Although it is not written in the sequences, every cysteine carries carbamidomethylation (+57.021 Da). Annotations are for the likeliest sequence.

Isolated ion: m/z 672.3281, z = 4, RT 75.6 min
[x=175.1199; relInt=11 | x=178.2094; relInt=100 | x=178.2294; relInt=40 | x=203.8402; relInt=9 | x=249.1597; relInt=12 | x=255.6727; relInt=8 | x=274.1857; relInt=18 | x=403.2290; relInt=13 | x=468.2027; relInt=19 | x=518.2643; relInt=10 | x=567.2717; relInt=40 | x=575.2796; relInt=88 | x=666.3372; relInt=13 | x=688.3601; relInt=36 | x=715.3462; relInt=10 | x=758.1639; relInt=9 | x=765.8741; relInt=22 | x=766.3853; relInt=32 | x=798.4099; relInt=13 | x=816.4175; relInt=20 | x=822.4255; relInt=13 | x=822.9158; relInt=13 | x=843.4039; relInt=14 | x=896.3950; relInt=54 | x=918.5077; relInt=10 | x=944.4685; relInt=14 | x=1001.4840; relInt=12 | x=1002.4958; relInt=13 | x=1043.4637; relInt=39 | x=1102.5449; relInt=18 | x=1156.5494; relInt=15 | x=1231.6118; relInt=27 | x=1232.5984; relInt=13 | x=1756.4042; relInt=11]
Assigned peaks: 175.1199 -> y1, 274.1857 -> y2, 403.2290 -> y3, 468.2027 -> b4, 518.2643 -> y4, 567.2717 -> b5, 575.2796 -> y5, 666.3372 -> b6, 688.3601 -> y6, 765.8741 -> y13^2, 798.4099 -> y7-H2O, 816.4175 -> y7, 822.4255 -> y14^2, 843.4039 -> b14^2, 896.3950 -> b8, 944.4685 -> y8, 1001.4840 -> y9, 1002.4958 -> y9 13C, 1043.4637 -> b9, 1102.5449 -> y10, 1156.5494 -> b10, 1231.6118 -> y11
Putative IDs:
* HGICVVDDFLGK[GG]ETGQQIGDEVR (prob. 99%)
Monoisotopic mass: 2685.2817 Da | Intensity explained: 66% | Backbone bonds with an ion: 17 of 22 | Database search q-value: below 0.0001 | Species: Homo sapiens | Stretches of unproven order: H1-C4, G11-K12

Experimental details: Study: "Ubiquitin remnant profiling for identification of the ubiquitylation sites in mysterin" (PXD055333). The sample is from Homo sapiens. Conditions of this sample: strain: HEK293T; material: cells; genotype: mysterin RING finger mutant (H4014N) overexpression; extract: K-ε-GG ubiquitin remnant peptide enrichment. Digested with trypsin. Mass spectrometer: Orbitrap Fusion Lumos. Fragmentation method: HCD.